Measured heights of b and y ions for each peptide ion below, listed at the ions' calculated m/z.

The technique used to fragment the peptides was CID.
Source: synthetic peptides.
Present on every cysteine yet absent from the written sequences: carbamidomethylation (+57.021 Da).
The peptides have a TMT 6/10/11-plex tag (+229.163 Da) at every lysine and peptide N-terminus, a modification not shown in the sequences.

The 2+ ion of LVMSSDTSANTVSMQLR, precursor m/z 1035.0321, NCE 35
343.254	29	b1
416.262	5	y3
442.323	45	b2
547.302	4	y4
573.363	29	b3
634.334	18	y5
660.395	20	b4
733.403	7	y6
747.427	10	b5
748.854	2	y14++
834.450	8	y7
862.454	100	b6
863.909	23	y16++
948.493	16	y8
963.502	14	b7
1019.530	16	y9
1050.534	8	b8
1106.562	13	y10
1121.571	13	b9
1207.610	93	y11
1235.614	8	b10
1322.637	17	y12
1336.662	6	b11
1409.669	23	y13
1435.730	10	b12
1496.701	41	y14
1522.762	4	b13
1627.741	45	y15
1653.802	3	b14
1726.810	39	y16
1781.861	5	b15
1894.945	5	b16

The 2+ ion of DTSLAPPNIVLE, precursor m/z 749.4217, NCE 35
261.145	3	y2
360.213	2	y3
646.361	9	b4
684.393	1	y6
717.398	100	b5
781.445	86	y7
814.451	1	b6
852.483	10	y8
1025.547	2	b8
1138.631	6	b9
1237.699	8	b10

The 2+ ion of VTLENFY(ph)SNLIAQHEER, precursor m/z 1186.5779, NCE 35
430.286	16	b2
433.204	8	y3
498.267	1	y8++
543.370	17	b3
570.263	37	y4
672.413	44	b4
698.322	23	y5
720.319	1	y11++
769.359	100	y6
786.456	31	b5
793.854	2	y12++
850.875	2	y13++
882.443	41	y7
915.396	5	y14++
933.524	34	b6
970.479	2	b14++
971.938	6	y15++
995.527	31	y8
1022.462	10	y16++
1035.001	3	b15++
1099.522	22	b16++
1109.570	33	y9
1176.554	11	b7
1196.602	22	y10
1263.586	6	b8
1377.629	13	b9
1439.631	20	y11
1490.713	29	b10
1586.700	33	y12
1603.797	63	b11
1674.834	19	b12
1700.743	42	y13
1802.893	22	b13
1829.785	8	y14
1939.952	3	b14
1942.870	7	y15